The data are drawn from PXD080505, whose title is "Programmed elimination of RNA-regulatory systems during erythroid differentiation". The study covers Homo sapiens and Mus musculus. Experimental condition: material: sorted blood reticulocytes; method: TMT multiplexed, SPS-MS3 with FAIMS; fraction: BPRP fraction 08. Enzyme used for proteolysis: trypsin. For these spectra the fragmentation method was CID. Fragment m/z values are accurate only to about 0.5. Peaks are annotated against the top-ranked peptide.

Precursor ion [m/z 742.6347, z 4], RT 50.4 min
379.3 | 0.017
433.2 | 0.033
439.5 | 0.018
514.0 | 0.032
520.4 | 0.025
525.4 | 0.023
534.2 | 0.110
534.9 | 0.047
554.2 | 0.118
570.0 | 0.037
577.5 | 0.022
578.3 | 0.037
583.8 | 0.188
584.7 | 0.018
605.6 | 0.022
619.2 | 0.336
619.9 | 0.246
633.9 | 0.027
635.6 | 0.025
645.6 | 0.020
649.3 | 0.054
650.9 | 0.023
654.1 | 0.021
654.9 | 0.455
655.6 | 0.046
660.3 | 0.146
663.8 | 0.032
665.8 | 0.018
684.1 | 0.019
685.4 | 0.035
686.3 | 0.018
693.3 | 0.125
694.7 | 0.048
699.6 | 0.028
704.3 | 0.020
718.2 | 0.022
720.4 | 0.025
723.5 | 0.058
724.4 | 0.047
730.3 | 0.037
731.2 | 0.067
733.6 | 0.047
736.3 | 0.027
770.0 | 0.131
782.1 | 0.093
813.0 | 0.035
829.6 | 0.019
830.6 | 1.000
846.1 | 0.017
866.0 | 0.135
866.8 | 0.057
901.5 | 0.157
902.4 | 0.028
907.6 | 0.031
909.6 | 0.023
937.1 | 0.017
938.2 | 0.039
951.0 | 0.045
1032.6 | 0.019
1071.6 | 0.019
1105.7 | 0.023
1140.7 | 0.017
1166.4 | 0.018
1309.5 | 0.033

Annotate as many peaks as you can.
y2 = 433.2; y7++ = 514.0; y3 or b7++ = 534.2; y13+++ = 554.2; b8++ = 583.8; b9++ = 619.2; b10++ = 654.9; b4 = 660.3; y19+++ = 770.0; y12++ = 782.1; y13++ = 830.6; y14++ = 866.0; y15++ = 901.5; y16++ = 951.0

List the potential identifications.
1. [+229.1629]-HHGVPFYVAAPSSSC[+57.0215]DLHLETGK[+229.1629] [almost certain]